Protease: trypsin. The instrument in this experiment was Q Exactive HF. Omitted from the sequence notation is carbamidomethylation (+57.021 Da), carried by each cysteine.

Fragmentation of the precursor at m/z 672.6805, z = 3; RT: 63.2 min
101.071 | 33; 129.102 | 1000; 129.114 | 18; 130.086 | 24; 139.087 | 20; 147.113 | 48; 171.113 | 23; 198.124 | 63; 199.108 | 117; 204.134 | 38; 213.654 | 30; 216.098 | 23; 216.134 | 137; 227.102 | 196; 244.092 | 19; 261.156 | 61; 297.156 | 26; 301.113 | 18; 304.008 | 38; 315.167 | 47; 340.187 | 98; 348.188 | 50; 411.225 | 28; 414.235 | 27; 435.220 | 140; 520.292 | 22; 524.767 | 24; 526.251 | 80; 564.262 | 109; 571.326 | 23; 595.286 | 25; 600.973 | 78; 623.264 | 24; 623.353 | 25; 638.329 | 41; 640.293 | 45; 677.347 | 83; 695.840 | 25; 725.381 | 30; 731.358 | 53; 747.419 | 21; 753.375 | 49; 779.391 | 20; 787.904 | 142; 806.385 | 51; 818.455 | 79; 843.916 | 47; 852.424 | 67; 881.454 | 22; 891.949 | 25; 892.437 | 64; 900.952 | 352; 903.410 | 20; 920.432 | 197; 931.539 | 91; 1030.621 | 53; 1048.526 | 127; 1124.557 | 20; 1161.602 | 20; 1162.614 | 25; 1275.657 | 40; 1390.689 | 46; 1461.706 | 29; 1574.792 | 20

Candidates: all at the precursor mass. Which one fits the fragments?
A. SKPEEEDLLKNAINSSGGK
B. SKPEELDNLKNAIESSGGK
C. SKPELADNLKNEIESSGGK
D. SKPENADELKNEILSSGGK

Candidate C: SKPELADNLKNEIESSGGK.

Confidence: 99%
Matched peaks: 129.102 (y1-H2O) | 130.086 (y1-NH3) | 147.113 (y1) | 198.124 (b2-H2O) | 199.108 (b2-NH3) | 204.134 (y2) | 216.098 (int NE-CO) | 216.134 (b2) | 227.102 (int PE) | 244.092 (int NE) | 261.156 (y3) | 301.113 (int ADN) | 340.187 (int PEL) | 348.188 (y4) | 411.225 (int PELA) | 435.220 (y5) | 524.767 (y10 2+) | 526.251 (int PELAD) | 564.262 (y6) | 600.973 (y17 3+) | 638.329 (y12 2+) | 640.293 (int PELADN) | 677.347 (y7) | 695.840 (y13 2+) | 731.358 (y14 2+) | 779.391 (y15-NH3 2+) | 787.904 (y15 2+) | 806.385 (y8) | 843.916 (y16-NH3 2+) | 852.424 (y16 2+) | 891.949 (y17-H2O 2+) | 892.437 (y17-NH3 2+) | 900.952 (y17 2+) | 903.410 (y9-NH3) | 920.432 (y9) | 1048.526 (y10) | 1161.602 (y11) | 1162.614 (y11 isotope) | 1275.657 (y12) | 1390.689 (y13) | 1461.706 (y14) | 1574.792 (y15)